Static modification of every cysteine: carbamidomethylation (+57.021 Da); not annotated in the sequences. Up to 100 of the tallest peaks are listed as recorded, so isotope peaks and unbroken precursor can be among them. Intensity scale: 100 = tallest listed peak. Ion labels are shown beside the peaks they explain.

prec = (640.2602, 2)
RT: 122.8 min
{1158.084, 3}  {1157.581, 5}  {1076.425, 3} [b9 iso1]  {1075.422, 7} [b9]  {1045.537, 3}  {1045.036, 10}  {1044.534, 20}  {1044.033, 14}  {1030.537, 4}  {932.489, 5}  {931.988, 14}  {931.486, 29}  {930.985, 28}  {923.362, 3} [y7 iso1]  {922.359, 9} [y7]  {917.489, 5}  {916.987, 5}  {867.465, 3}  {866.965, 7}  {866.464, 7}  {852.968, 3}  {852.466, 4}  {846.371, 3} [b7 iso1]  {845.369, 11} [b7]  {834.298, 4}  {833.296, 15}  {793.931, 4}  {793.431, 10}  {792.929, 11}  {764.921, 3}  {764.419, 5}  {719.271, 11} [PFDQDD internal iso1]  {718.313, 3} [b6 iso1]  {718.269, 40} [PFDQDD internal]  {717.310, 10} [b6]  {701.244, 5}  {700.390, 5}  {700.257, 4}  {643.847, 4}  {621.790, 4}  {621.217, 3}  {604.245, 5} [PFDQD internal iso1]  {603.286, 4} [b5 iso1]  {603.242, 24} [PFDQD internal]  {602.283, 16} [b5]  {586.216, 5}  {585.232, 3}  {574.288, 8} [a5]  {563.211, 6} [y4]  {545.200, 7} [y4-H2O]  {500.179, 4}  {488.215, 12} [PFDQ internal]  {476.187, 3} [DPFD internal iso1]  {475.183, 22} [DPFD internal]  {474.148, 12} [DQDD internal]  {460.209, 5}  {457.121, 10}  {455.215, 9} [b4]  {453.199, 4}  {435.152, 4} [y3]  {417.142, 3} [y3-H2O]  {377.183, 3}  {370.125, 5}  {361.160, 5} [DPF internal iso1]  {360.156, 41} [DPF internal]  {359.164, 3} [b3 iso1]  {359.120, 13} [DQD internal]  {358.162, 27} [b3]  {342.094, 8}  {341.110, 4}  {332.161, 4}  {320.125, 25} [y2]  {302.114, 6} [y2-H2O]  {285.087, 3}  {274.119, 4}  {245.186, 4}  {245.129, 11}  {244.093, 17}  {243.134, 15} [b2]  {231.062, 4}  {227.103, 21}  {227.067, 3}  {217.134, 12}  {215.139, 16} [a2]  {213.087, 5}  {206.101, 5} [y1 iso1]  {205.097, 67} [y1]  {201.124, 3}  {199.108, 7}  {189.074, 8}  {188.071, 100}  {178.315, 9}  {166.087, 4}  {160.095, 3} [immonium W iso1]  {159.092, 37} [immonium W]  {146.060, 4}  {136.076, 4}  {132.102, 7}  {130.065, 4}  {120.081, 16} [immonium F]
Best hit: IEDPFDQDDW
Posterior probability: 99%
Modified residues: none
Formula: C57H74N12O22
Error: +1.4 ppm
Intensity explained: 49%
Cleavages seen: 8 of 9

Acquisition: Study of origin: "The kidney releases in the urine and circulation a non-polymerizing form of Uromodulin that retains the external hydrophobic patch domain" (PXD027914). The sample derives from Homo sapiens. Recorded for this sample: method: Orbitrap Fusion Lumos, chymotrypsin digest, EThcD. Proteolysis: chymotrypsin. Peptide fragmentation: HCD.